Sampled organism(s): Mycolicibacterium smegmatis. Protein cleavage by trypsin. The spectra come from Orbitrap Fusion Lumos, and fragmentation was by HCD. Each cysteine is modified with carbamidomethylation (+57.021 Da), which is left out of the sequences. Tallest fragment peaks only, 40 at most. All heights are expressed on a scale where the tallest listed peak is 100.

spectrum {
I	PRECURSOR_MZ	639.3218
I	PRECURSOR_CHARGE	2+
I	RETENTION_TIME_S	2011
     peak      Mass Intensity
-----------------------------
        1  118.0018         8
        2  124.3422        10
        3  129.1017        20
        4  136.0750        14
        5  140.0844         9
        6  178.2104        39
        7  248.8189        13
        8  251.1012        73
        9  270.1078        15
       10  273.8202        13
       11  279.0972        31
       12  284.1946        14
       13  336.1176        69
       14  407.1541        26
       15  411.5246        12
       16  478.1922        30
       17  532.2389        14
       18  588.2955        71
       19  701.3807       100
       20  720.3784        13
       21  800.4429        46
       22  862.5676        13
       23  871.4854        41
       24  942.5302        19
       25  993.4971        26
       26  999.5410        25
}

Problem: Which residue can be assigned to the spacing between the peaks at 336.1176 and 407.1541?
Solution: With a residue mass of 71.0371, alanine (A) matches the gap of 71.0365.

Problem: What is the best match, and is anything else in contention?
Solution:
1. DYGAAVLGPDTAK (confident, 99%)

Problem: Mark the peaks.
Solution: 588.2955 y6, 701.3807 y7, 800.4429 y8, 871.4854 y9, 942.5302 y10, 999.5410 y11, 279.0972 b2, 336.1176 b3, 407.1541 b4, 478.1922 b5, 129.1017 y1-H2O, 251.1012 a2, 270.1078 int GPD, 284.1946 int AVL, 136.0750 imm. Y

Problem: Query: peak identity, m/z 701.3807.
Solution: m/z 701.3807 is y7: the last 7 residues (LGPDTAK), charge 1+.